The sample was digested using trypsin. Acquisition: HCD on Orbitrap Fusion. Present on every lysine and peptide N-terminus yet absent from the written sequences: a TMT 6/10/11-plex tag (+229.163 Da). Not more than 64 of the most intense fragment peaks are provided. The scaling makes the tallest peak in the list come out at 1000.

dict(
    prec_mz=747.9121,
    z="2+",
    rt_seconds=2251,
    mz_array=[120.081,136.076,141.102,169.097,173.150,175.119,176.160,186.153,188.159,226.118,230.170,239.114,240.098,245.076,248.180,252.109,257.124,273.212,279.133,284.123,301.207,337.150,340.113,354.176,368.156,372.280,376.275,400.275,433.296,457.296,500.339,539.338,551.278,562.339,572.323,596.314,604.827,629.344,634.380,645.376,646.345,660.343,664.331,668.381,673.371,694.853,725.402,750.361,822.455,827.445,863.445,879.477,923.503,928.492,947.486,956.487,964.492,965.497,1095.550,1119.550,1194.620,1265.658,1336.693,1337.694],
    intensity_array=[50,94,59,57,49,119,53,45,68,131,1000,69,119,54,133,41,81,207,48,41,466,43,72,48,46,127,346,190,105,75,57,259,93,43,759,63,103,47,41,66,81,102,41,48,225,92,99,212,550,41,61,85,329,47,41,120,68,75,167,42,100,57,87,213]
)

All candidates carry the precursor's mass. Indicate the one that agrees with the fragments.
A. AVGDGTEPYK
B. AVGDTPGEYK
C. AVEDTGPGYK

The answer is B.

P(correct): 99%
Ion assignments:
376.275 → y1
539.338 → y2
668.381 → y3
725.402 → y4
822.455 → y5
923.503 → y6
1095.550 → y8
1194.620 → y9
301.207 → b1
400.275 → b2
457.296 → b3
572.323 → b4
673.371 → b5
827.445 → b7
956.487 → b8
1119.550 → b9
273.212 → a1
372.280 → a2
645.376 → a5
928.492 → a8
284.123 → PGE internal
136.076 → immonium Y
230.170 → intact tag